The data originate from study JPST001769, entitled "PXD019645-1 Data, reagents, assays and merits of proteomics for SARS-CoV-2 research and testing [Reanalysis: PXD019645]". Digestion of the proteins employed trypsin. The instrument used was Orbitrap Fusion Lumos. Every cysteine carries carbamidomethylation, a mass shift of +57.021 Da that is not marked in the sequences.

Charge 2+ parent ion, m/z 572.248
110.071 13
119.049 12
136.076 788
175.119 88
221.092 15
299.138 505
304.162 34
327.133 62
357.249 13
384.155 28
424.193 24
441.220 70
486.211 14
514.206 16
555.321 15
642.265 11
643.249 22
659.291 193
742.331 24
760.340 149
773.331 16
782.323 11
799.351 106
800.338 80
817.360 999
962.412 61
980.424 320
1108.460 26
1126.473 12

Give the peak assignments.
175.119: y1, 304.162: y2, 441.220: y3, 659.291: y5, 760.340: y6, 817.360: y7, 980.424: y8, 327.133: b2, 384.155: b3, 424.193: y3-NH3, 642.265: y5-NH3, 742.331: y6-H2O, 799.351: y7-H2O, 800.338: y7-NH3, 962.412: y8-H2O, 299.138: a2, 221.092: YG internal, 110.071: immonium H, 136.076: immonium Y

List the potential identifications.
- YYGTSMHER | 99%

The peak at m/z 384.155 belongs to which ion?
Peak m/z 384.155 -> b3: the first 3 residues (YYG), charge 1+.

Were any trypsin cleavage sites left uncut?
Count: 0.

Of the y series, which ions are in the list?
y1, y2, y3, y5, y6, y7 and y8.

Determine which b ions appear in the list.
b2 and b3.